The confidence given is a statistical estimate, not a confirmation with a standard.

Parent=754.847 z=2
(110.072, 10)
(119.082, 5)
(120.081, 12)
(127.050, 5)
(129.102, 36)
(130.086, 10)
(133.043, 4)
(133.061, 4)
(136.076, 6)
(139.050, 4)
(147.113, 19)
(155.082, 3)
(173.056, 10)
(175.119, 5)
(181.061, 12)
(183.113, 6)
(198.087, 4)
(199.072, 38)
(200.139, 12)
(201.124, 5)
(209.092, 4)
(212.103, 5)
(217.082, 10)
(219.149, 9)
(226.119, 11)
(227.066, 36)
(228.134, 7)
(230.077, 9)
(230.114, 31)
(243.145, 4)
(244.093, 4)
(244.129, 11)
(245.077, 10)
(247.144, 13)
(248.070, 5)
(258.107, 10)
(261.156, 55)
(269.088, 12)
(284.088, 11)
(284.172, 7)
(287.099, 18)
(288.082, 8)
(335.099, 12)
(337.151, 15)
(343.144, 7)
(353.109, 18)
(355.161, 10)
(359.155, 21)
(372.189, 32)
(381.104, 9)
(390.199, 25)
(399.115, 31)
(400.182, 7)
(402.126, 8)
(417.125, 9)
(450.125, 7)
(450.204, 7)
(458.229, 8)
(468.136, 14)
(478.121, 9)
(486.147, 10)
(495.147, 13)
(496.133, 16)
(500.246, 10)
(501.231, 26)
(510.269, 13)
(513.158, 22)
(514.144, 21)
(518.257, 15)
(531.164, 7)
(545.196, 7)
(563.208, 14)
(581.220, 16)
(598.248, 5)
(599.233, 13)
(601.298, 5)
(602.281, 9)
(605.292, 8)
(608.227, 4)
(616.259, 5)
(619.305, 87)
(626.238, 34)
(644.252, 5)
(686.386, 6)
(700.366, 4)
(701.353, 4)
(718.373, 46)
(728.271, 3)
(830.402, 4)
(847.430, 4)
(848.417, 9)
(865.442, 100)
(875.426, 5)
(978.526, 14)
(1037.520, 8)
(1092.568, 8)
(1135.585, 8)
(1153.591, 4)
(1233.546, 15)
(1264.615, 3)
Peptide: EDGDNIFVTQENK (0.99)
PTMs: none
Molecular formula: C63H97N17O26
Calculated monoisotopic mass: 1507.6791 Da
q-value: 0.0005
Stretches of unproven order: E1-D2, G3-D4
Marked peaks: 120.081 = immonium F; 129.102 = y1-H2O; 130.086 = y1-NH3; 147.113 = y1; 173.056 = int. DG; 183.113 = int. VT-H2O; 200.139 = int. NI-CO; 201.124 = int. VT; 212.103 = int. TQ-H2O; 217.082 = a2; 219.149 = int. FV-CO; 227.066 = b2-H2O; 228.134 = int. NI; 230.077 = int. DN; 230.114 = int. TQ; 243.145 = y2-H2O; 244.093 = int. EN; 244.129 = y2-NH3; 245.077 = b2; 247.144 = int. FV; 258.107 = int. QE; 261.156 = y2; 284.088 = b3-H2O; 287.099 = int. GDN; 288.082 = int. DGD; 359.155 = int. TQE; 372.189 = y3-H2O; 390.199 = y3; 399.115 = b4-H2O; 400.182 = int. GDNI; 402.126 = int. DGDN; 417.125 = b4; 500.246 = y4-H2O; 501.231 = y4-NH3; 513.158 = b5-H2O; 514.144 = b5-NH3; 518.257 = y4; 531.164 = b5; 601.298 = y5-H2O; 602.281 = y5-NH3; 616.259 = a6; 619.305 = y5; 626.238 = b6-H2O; 644.252 = b6; 700.366 = y6-H2O; 701.353 = y6-NH3; 718.373 = y6; 847.430 = y7-H2O; 848.417 = y7-NH3; 865.442 = y7; 978.526 = y8; 1092.568 = y9; 1264.615 = y11

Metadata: The study covers Spodoptera frugiperda and Trichoplusia ni. Recorded for this sample: strain: Sf21; material: cells; extract: tryptic peptides, high pH reversed-phase prefractionated; method: MaxQuant Andromeda peak list, HCD FTMS. Digestion protease: trypsin. The software merged each recognised isotope cluster into one peak at charge 1.